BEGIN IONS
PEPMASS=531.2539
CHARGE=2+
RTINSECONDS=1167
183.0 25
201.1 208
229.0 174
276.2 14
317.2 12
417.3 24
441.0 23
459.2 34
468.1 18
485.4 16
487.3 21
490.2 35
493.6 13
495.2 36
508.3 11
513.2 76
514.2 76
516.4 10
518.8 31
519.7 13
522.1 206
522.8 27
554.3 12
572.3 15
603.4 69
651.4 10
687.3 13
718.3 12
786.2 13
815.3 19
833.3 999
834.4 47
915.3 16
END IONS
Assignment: DLDDLDVEK (firm)
Modified residues: none
Share of listed intensity explained: 79%
Bond coverage: 5 of 8
Organism: Homo sapiens
Residues the ladder does not order: D1-L2, D6-V7
Interpreted peaks:
276.2: y2
490.2: y4
603.4: y5
833.3: y7
417.3: y7^2
229.0: b2
459.2: b4
915.3: b8
201.1: a2
522.1: precursor-18^2
834.4: y7 isotope

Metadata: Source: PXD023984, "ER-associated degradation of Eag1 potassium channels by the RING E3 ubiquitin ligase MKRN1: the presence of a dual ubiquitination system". The sample material stems from Homo sapiens. Sample conditions: strain: HEK293T; material: cells; genotype: Eag1 (KCNH1) overexpression; treatment: MG132; dose: 10 µM; time: 6 h; extract: anti-Eag1 immunoprecipitate, SDS-PAGE gel band, in-gel trypsin digest; method: nanoLC-MS/MS, C18, positive mode, data-dependent CID, Orbitrap. Protease used: trypsin. MS2 resolution: low (0.5 m/z tolerance).